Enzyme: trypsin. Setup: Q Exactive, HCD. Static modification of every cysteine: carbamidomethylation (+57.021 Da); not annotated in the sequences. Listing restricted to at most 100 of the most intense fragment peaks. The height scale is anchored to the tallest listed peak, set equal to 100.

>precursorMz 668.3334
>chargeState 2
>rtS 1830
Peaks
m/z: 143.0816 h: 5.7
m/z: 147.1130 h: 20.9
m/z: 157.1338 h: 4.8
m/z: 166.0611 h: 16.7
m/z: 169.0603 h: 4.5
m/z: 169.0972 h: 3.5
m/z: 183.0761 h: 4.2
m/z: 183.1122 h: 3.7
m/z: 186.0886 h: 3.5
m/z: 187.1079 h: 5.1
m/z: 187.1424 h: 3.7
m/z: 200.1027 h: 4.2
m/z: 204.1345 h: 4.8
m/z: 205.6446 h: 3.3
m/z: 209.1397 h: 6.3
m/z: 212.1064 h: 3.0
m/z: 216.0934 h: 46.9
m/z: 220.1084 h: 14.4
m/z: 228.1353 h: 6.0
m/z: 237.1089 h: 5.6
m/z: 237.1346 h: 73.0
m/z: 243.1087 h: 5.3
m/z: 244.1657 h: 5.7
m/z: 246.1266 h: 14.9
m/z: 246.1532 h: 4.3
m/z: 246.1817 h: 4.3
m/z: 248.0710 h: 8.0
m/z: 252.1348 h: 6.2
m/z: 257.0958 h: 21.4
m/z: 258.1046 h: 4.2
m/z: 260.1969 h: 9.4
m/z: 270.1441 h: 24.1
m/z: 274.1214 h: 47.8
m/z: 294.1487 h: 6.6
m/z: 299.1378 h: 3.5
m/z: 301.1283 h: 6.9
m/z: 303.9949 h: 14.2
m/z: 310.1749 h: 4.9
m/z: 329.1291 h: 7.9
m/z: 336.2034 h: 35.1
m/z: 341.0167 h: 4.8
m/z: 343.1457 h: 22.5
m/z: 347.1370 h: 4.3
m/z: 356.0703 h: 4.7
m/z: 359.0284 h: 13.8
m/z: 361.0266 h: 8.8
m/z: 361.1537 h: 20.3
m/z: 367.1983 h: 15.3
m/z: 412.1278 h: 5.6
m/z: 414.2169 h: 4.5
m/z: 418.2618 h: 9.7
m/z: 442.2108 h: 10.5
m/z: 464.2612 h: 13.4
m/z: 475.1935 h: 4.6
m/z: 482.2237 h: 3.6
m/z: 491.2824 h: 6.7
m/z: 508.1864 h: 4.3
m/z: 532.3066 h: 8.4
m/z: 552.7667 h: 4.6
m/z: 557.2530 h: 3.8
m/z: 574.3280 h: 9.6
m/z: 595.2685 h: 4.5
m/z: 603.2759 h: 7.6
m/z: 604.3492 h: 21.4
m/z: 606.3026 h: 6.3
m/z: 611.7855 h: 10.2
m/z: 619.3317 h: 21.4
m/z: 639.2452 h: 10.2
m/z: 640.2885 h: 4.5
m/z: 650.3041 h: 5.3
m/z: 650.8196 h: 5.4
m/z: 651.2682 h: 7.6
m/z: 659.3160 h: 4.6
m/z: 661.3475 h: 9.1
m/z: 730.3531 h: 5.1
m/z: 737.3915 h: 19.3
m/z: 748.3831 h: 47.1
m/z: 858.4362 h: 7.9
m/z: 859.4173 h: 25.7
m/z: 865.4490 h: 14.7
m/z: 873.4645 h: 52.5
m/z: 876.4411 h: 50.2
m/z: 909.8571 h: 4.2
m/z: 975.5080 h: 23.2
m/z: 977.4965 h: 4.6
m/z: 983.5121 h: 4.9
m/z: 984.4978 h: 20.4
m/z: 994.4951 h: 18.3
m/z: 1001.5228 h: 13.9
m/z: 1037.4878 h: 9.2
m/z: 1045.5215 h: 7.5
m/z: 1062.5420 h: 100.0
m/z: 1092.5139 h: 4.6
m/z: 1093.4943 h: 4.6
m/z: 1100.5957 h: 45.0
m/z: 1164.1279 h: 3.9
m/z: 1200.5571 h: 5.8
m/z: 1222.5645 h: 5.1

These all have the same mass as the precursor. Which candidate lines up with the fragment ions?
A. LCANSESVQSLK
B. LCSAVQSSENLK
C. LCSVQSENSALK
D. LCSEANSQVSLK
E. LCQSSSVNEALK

(C)
Matched b and y ions: 6 for A, 9 for B, 13 for C, 8 for D and 7 for E.

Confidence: confident
Assignments: y(1) at 147.1130 | a(2) at 246.1266 | y(2) at 260.1969 | b(2) at 274.1214 | internal CSV-H2O at 329.1291 | b(3)-H2O at 343.1457 | internal CSV at 347.1370 | b(3) at 361.1537 | y(4) at 418.2618 | b(4)-H2O at 442.2108 | internal CSVQ at 475.1935 | y(5) at 532.3066 | y(11)-NH3 2+ at 603.2759 | y(11) 2+ at 611.7855 | y(6) at 661.3475 | y(7) at 748.3831 | y(8)-H2O at 858.4362 | y(8)-NH3 at 859.4173 | y(8) at 876.4411 | y(9) at 975.5080 | y(10)-NH3 at 1045.5215 | y(10) at 1062.5420 | y(11) at 1222.5645
Probable second peptide in the scan: VHVQPAVDTSGVK (2+), giving b(2) at 237.1346 | y(2) at 246.1817 | b(3) at 336.2034 | b(4) at 464.2612 | y(5) at 491.2824 | y(9) at 873.4645 | y(10) at 1001.5228 | y(11) at 1100.5957